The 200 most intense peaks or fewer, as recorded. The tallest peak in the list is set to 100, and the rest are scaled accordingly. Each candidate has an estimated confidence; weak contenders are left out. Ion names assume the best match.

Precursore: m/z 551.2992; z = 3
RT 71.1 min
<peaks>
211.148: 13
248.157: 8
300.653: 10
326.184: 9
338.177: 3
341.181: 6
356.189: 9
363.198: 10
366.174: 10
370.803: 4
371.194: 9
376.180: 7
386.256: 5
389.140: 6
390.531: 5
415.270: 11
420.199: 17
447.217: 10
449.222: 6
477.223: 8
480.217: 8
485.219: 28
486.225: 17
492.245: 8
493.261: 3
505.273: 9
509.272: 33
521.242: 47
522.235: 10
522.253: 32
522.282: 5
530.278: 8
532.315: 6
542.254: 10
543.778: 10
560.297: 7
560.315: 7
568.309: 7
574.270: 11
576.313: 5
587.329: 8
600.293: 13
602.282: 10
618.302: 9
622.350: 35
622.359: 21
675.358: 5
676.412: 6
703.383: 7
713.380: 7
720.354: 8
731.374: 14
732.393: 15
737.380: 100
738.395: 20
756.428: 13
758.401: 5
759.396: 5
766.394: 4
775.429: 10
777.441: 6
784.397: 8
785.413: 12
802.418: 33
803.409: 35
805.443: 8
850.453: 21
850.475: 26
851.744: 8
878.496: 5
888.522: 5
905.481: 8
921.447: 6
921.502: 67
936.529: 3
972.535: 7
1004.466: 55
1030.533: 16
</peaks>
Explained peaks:
y2: 248.157
b6-H2O(2+): 300.653
b4: 420.199
y4-NH3: 492.245
y4: 509.272
b5: 521.242
b6-H2O: 600.293
b6: 618.302
y5: 622.359
a7: 703.383
b7-H2O: 713.380
y6-NH3: 720.354
b7: 731.374
y6: 737.380
b8-H2O: 784.397
b8: 802.418
y7: 850.475
y8: 921.502
b10: 1030.533
Suggested sequence: HPNATPIALDIFNTK
Certainty: confident, 99%
Modifications: none
Calculated monoisotopic mass: 1650.8730 Da
Error: +1.7 ppm
Backbone bonds with an ion: 9 of 14
Stretches of unproven order: H1-A4, F12-N13, T14-K15

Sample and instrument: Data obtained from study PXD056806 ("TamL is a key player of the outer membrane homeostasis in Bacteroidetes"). Sample from Flavobacterium johnsoniae. The enzyme used for digestion was trypsin. The experiment used timsTOF Pro as its mass spectrometer.